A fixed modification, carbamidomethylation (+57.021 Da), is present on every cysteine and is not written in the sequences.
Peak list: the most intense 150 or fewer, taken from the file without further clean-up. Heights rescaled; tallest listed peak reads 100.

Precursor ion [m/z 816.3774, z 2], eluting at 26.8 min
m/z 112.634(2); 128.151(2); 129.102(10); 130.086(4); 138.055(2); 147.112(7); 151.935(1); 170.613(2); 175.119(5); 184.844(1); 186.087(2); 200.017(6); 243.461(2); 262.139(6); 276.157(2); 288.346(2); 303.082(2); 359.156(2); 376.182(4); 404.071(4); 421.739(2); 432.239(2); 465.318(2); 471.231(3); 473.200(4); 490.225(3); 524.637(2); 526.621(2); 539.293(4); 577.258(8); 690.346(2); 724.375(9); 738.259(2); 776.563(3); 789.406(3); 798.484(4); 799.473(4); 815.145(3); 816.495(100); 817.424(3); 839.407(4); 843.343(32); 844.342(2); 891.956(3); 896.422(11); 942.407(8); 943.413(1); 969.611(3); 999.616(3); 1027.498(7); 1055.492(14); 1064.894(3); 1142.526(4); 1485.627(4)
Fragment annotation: 147.112: y1, 262.139: y2, 376.182: y3, 490.225: y4, 577.258: y5, 690.346: y6, 789.406: y7, 186.087: b2, 471.231: b4, 843.343: b7, 942.407: b8, 1055.492: b9, 1142.526: b10, 1485.627: b13, 129.102: y1-18, 130.086: y1-17, 359.156: y3-17, 473.200: y4-17, 1027.498: a9, 844.342: b7+i, 943.413: b8+i
First choice: GQREPCDVLSNNDK
Reliability: almost certain, 99%
Close rivals: none in contention
Modifications: only the fixed ones; Chemical formula: C64H106N22O26S; Monoisotopic mass: 1630.7369 Da; Mass error: +2.0 ppm; Bonds covered: 9 of 13; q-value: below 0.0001; Neutral mass: 1630.740 Da

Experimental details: Sample origin: Schistosoma mansoni. Sample conditions: material: esophageal fragment; time: adult, 45 days after mouse infection. Digestion was done with trypsin.